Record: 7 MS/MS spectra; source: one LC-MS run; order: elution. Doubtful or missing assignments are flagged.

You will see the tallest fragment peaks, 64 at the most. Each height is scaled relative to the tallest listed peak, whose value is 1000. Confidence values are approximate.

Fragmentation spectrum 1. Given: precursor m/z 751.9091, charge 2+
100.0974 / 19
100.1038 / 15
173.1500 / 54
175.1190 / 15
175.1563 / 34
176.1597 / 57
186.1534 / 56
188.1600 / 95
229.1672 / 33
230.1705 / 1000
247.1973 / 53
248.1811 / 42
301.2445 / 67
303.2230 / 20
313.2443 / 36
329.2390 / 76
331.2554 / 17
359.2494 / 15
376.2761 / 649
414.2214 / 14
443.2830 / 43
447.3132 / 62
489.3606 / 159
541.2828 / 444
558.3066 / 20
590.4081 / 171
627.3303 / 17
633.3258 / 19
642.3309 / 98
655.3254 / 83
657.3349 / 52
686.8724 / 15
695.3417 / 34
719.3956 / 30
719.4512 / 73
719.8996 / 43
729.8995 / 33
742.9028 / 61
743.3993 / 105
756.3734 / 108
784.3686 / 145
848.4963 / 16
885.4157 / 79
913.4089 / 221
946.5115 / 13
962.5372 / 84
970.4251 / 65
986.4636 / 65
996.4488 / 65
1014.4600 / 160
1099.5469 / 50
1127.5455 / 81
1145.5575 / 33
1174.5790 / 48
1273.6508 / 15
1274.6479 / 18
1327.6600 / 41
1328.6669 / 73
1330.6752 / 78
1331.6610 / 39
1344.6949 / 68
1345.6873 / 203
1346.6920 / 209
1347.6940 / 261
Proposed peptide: (tmt)-VD(-h2o)DNEETIK(tmt) (about even, 45%); else (tmt)-VDD(-h2o)NEETIK(tmt) (about even, 45%)
The doubt is over which residue is modified.
Organism: Mus musculus
Ions assigned (best match):
m/z 230.17: whole tag
m/z 301.24: a1
m/z 329.24: b1
m/z 359.25: y1-NH3
m/z 376.28: y1
m/z 489.36: y2
m/z 541.28: b3
m/z 590.41: y3
m/z 627.33: a4
m/z 655.33: b4
m/z 719.45: y4
m/z 742.90: parent-H2O²⁺
m/z 743.40: parent-NH3²⁺
m/z 756.37: a5
m/z 784.37: b5
m/z 848.50: y5
m/z 885.42: a6
m/z 913.41: b6
m/z 962.54: y6
m/z 986.46: a7
m/z 996.45: b7-H2O
m/z 1014.46: b7
m/z 1099.55: a8
m/z 1127.55: b8
m/z 1174.58: y8

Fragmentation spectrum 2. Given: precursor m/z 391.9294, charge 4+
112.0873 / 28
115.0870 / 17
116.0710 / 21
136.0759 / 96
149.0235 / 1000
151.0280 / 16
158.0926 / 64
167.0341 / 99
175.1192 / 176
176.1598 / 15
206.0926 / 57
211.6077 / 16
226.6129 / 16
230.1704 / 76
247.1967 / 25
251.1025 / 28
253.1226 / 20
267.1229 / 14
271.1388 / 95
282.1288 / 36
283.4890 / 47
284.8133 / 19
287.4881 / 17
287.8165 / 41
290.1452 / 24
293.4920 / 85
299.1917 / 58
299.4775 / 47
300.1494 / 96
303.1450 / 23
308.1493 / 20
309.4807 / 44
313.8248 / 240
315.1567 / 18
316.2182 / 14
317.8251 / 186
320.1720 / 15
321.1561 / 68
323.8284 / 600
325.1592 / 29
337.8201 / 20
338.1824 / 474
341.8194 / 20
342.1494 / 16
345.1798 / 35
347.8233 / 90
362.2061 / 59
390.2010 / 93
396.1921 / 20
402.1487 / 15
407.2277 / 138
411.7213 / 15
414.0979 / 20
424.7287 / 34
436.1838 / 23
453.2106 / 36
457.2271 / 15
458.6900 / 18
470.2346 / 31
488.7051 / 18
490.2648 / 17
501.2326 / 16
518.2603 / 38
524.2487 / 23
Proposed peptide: (tmt)-C(cam)QALVSDADYR with a calcium ion in place of two protons (+37.947 Da); the site is not settled (highly likely, 90%)
Organism: Mus musculus
Ions assigned:
m/z 112.09: imm R-NH3
m/z 136.08: imm Y
m/z 158.09: y1-NH3
m/z 175.12: y1
m/z 230.17: whole tag
m/z 320.17: y2-H2O
m/z 321.16: y2-NH3
m/z 338.18: y2
m/z 362.21: a1
m/z 390.20: b1
m/z 436.18: y3-NH3
m/z 453.21: y3
m/z 488.71: y8²⁺
m/z 490.26: a2
m/z 501.23: b2-NH3
m/z 518.26: b2
m/z 524.25: y4

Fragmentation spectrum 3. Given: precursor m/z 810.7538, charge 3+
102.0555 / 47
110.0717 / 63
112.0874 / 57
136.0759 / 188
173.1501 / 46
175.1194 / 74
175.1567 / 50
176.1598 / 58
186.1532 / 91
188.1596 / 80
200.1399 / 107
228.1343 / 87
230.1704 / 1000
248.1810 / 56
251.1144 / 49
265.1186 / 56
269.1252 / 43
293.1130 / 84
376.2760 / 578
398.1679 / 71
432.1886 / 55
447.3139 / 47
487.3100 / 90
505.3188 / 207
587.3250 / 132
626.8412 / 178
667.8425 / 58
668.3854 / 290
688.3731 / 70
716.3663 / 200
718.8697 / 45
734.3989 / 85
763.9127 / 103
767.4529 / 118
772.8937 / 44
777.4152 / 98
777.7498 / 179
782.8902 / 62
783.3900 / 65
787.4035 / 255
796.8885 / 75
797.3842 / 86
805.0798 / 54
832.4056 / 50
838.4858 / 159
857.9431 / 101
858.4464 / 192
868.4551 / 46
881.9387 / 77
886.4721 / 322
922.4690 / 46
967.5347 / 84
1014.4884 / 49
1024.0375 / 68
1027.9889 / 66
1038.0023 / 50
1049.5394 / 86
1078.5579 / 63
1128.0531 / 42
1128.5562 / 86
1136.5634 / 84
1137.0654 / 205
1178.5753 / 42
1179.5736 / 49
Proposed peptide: (tmt)-EK(succ)EAVYEREEAVYEK(tmt) (highly likely, 90%)
Bonds covered: 13 of 14
Organism: Mus musculus
Residues whose order the peaks leave open: E1-K2
Ions assigned:
m/z 102.06: imm E
m/z 112.09: imm R-NH3
m/z 136.08: imm Y
m/z 230.17: whole tag
m/z 265.12: int YE-CO
m/z 293.11: int YE
m/z 376.28: y1
m/z 487.31: y2-H2O
m/z 505.32: y2
m/z 587.33: b2
m/z 626.84: y8²⁺
m/z 667.84: b8²⁺
m/z 668.39: y3
m/z 688.37: a3
m/z 716.37: b3
m/z 767.45: y4
m/z 772.89: y10²⁺
m/z 787.40: b4
m/z 796.89: b10²⁺
m/z 797.38: b10²⁺ 13C
m/z 805.08: parent-NH3³⁺
m/z 832.41: b11²⁺
m/z 838.49: y5
m/z 857.94: y12²⁺
m/z 858.45: y12²⁺ 13C
m/z 868.46: b5-H2O
m/z 881.94: b12²⁺
m/z 886.47: b5
m/z 922.47: y13²⁺
m/z 967.53: y6
m/z 1027.99: b14²⁺
m/z 1049.54: b6
m/z 1078.56: y7-H2O
m/z 1178.58: b7
m/z 1179.57: b7 13C

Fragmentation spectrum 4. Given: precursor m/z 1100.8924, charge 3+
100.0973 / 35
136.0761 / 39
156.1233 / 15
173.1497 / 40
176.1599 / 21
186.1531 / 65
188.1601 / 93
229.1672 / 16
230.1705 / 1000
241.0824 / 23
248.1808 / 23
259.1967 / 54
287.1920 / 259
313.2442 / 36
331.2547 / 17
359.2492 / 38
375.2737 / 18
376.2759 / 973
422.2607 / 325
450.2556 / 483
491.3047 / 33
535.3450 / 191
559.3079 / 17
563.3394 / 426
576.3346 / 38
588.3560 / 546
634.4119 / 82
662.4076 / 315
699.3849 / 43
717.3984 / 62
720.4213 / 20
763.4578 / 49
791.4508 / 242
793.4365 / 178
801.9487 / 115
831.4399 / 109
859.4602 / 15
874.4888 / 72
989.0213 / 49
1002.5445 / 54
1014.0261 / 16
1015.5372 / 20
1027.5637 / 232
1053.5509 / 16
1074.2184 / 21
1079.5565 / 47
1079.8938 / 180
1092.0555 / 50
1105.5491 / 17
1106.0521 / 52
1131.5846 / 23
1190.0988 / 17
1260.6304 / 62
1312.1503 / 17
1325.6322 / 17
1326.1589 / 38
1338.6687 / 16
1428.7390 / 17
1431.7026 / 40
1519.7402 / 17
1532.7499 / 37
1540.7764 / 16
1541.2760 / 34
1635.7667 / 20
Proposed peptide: (tmt)-GYIVEM(ox)QEEGTTDW(diox)K(tmt)PVNEPDK(tmt) (highly likely, 90%)
Bonds covered: 15 of 21
Organism: Mus musculus
Residues whose order the peaks leave open: M6-E8, G10-T12, W14-K15, P16-V17
Ions assigned:
m/z 136.08: imm Y
m/z 230.17: whole tag
m/z 259.20: a1
m/z 287.19: b1
m/z 359.25: y1-NH3
m/z 376.28: y1
m/z 422.26: a2
m/z 450.26: b2
m/z 491.30: y2
m/z 535.35: a3
m/z 563.34: b3
m/z 576.33: int W(diox)K(tmt)
m/z 588.36: y3
m/z 634.41: a4
m/z 662.41: b4
m/z 699.38: y4-H2O
m/z 717.40: y4
m/z 763.46: a5
m/z 791.45: b5
m/z 793.44: y9-NH3²⁺
m/z 801.95: y9²⁺
m/z 831.44: y5
m/z 859.46: y10²⁺
m/z 874.49: b6-CH4SO
m/z 989.02: y13²⁺
m/z 1002.54: b7-CH4SO
m/z 1027.56: y7
m/z 1053.55: y14²⁺
m/z 1079.56: parent-CH4SO³⁺
m/z 1131.58: b8-CH4SO
m/z 1260.63: b9-CH4SO
m/z 1519.74: b12-CH4SO

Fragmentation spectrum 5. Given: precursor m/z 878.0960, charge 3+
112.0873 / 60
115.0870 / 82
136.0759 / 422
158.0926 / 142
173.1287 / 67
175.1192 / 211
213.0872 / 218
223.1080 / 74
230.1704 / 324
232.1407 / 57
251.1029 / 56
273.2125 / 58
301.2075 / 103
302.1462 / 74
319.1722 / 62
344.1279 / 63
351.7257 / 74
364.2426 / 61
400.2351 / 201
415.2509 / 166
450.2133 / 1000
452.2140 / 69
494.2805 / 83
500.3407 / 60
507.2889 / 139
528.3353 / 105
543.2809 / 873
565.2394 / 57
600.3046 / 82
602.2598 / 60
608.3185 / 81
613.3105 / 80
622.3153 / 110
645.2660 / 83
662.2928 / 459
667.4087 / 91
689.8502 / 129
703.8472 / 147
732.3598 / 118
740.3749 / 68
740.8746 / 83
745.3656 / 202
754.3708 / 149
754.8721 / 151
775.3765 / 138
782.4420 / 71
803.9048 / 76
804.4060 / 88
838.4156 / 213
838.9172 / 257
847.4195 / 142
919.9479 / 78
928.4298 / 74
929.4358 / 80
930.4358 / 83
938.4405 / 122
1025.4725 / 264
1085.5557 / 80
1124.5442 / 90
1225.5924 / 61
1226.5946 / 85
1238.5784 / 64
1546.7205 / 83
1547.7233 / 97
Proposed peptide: (tmt)-ANIRDNGDGTYTVSYLPDMSGR at M+1 (almost certain, 99%)
Bonds covered: 17 of 21
Organism: Mus musculus
Residues whose order the peaks leave open: R4-D5, N6-D8, G9-T10
Ions assigned:
m/z 112.09: imm R-NH3
m/z 136.08: imm Y
m/z 158.09: y1-NH3
m/z 175.12: y1
m/z 213.09: int PD
m/z 223.11: int SY-CO
m/z 230.17: whole tag
m/z 232.14: y2
m/z 251.10: int SY
m/z 273.21: a1
m/z 301.21: b1
m/z 302.15: y3-NH3
m/z 319.17: y3
m/z 344.13: int PDM
m/z 400.24: b5²⁺
m/z 415.25: b2
m/z 450.21: y4
m/z 500.34: a3
m/z 528.34: b3
m/z 543.28: b8²⁺
m/z 565.24: y5
m/z 613.31: b10-H2O²⁺
m/z 622.32: b10²⁺
m/z 645.27: y6-NH3
m/z 662.29: y6
m/z 667.41: b4-NH3
m/z 703.85: b11²⁺
m/z 754.37: b12²⁺
m/z 754.87: b12²⁺ 13C
m/z 775.38: y7
m/z 782.44: b5-NH3
m/z 803.90: b13²⁺
m/z 804.41: b13²⁺ 13C
m/z 838.42: b14-H2O²⁺
m/z 838.92: b14-H2O²⁺ 13C
m/z 847.42: b14²⁺
m/z 919.95: b15-H2O²⁺
m/z 938.44: y8
m/z 1025.47: y9
m/z 1085.56: b8
m/z 1124.54: y10
m/z 1225.59: y11
m/z 1226.59: b10-NH3
m/z 1546.72: y14
m/z 1547.72: y14 13C

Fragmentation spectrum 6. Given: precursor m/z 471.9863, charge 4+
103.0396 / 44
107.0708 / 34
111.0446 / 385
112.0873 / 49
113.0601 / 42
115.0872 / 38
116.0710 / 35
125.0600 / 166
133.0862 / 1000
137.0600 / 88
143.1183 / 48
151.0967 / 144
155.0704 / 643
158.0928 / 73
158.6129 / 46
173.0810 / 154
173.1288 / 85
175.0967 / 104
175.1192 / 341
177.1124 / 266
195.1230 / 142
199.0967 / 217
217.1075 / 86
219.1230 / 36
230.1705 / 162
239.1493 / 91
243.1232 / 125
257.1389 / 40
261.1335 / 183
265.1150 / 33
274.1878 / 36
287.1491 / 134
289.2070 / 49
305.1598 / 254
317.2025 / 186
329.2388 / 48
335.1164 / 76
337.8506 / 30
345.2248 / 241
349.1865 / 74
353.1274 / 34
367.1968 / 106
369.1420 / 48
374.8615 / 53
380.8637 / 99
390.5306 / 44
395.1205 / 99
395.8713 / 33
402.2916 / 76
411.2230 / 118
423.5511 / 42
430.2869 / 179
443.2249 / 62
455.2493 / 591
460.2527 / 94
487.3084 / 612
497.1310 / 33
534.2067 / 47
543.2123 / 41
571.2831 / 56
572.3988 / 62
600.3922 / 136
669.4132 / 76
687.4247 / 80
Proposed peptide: (tmt)-SLGLSLSGGEQEDAVR plus a calcium ion in place of two protons (+37.947 Da), site not determined (highly likely, 90%)
Organism: Mus musculus
Ions assigned:
m/z 112.09: imm R-NH3
m/z 158.09: y1-NH3
m/z 175.12: y1
m/z 230.17: whole tag
m/z 274.19: y2
m/z 289.21: a1
m/z 317.20: b1
m/z 345.22: y3
m/z 402.29: a2
m/z 430.29: b2
m/z 443.22: y4-NH3
m/z 460.25: y4
m/z 487.31: b3
m/z 534.21: y10-H2O²⁺
m/z 543.21: y10²⁺
m/z 571.28: y5-H2O
m/z 572.40: a4
m/z 600.39: b4
m/z 669.41: b5-H2O
m/z 687.42: b5

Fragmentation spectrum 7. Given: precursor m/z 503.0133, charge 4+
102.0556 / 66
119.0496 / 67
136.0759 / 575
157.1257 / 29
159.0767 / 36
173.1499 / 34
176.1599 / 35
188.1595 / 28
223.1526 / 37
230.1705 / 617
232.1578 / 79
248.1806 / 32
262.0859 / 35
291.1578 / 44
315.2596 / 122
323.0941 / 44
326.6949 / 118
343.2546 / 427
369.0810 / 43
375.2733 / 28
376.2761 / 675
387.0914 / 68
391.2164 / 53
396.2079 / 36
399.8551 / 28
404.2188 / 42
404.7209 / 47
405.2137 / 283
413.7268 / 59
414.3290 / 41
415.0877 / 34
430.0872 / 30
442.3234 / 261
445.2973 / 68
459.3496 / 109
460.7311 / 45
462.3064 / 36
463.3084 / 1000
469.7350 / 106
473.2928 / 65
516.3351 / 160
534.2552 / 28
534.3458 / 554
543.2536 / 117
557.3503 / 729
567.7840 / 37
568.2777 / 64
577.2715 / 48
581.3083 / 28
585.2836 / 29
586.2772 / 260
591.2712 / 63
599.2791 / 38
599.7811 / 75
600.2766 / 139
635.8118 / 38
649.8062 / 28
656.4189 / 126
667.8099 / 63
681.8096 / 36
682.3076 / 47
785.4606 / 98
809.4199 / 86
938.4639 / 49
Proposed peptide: (tmt)-LVDVEEM(ox)NYLASK(tmt) + an aluminium ion in place of three protons (+23.958 Da) (site open) (highly likely, 90%)
Organism: Mus musculus
Ions assigned:
m/z 102.06: imm E
m/z 136.08: imm Y
m/z 159.08: int AS
m/z 223.15: y2-H2O²⁺
m/z 230.17: whole tag
m/z 232.16: y2²⁺
m/z 262.09: int M(ox)N
m/z 315.26: a1
m/z 343.25: b1
m/z 376.28: y1
m/z 414.33: a2
m/z 442.32: b2
m/z 445.30: y2-H2O
m/z 463.31: y2
m/z 516.34: y3-H2O
m/z 534.35: y3
m/z 581.31: b3
m/z 809.42: b5
m/z 938.46: b6

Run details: Sample: Mus musculus. Recorded for this sample: strain: C57BL/6 background; material: tibialis anterior muscle; health: mixed: healthy and Duchenne muscular dystrophy models; multiplexed genotypes: wild type, mdx, mdx52 (3 mice each); fraction: IEF fraction 27. Proteolysis: trypsin. Recorded with HCD fragmentation (instrument: Q Exactive).